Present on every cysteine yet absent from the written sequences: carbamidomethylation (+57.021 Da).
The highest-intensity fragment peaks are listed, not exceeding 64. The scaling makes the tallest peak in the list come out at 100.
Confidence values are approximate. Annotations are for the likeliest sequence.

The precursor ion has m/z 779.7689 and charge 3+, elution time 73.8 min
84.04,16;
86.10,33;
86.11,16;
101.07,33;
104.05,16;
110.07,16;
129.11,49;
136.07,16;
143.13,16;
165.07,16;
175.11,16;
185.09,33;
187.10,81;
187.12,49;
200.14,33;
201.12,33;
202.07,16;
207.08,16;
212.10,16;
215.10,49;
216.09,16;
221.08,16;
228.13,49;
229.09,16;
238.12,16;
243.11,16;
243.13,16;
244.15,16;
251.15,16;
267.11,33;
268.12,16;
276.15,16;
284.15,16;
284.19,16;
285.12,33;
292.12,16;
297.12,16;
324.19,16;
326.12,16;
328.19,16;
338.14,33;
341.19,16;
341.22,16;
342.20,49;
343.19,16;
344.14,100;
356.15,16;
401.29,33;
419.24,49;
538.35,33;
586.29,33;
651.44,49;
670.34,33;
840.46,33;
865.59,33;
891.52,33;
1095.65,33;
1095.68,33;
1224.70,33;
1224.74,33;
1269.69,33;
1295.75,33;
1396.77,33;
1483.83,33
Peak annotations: [(401.29, "y3 +LIR"), (538.35, "y4 +H"), (651.44, "y5 +L"), (1095.65, "y9"), (1224.70, "y10 +E"), (1295.75, "y11 +A"), (1396.77, "y12 +T"), (1483.83, "y13 +S"), (215.10, "b2 +DV"), (344.14, "b3 +E"), (86.10, "Imm-L/I")]
Call: DVEIVAINSTAETETLLHLIR
Chance of being right: 0.99
Modifications: none
Molecular formula: C102H173N27O35
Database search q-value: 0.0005
Protein: Type I glyceraldehyde-3-phosphate dehydrogenase (gap, A0A7K1NZP3)
Position in protein: 26-46
Measured neutral mass: 2336.285 Da
Order not fixed by the main ion series: D1-V2, I4-N8, T13-L16, L19-R21

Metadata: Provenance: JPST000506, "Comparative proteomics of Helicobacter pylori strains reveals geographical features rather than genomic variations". Conditions of this sample: organism: Helicobacter pylori. Proteins were subjected to digestion with trypsin.